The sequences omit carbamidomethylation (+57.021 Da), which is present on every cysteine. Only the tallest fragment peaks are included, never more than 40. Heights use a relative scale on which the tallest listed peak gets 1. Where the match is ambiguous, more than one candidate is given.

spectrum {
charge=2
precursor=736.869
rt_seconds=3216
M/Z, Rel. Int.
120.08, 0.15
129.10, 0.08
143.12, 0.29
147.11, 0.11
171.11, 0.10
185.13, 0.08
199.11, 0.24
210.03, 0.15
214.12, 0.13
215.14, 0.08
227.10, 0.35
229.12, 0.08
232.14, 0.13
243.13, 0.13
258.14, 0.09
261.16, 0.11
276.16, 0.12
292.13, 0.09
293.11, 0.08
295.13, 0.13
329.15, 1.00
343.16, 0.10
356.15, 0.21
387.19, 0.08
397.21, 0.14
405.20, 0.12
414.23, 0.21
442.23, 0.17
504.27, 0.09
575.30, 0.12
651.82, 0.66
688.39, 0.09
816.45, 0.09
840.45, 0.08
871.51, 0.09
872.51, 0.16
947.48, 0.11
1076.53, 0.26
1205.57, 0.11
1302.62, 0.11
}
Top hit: AVPEEMQLAVEEK
Confidence: very strong, 99%
Chemical formula: C63H105N15O23S
Calculated mass: 1471.7228 Da
Matched intensity: 56%
Bonds covered: 11 of 12
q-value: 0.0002
Protein match: Dihydropyrimidine dehydrogenase [NADP(+)] (PLOB_00007355, A0ABN8QN57)
Location: 370-382
Residues the ladder does not order: A1-V2
Matched peaks: 129.10 y1-H2O; 143.12 a2; 147.11 y1; 171.11 b2; 185.13 int(LA); 199.11 int(PE-CO); 227.10 int(PE); 229.12 int(VE); 258.14 y2-H2O; 276.16 y2; 356.15 int(PEE); 387.19 y3-H2O; 397.21 b4; 405.20 y3; 504.27 y4; 575.30 y5; 651.82 y11^2+; 688.39 y6; 816.45 y7; 947.48 y8; 1076.53 y9; 1205.57 y10; 1302.62 y11

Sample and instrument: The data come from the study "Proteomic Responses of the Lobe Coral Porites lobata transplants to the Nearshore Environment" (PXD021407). The sample under study is from Porites lobata. Digestion was done with trypsin. MS/MS on Q Exactive, fragmentation by HCD.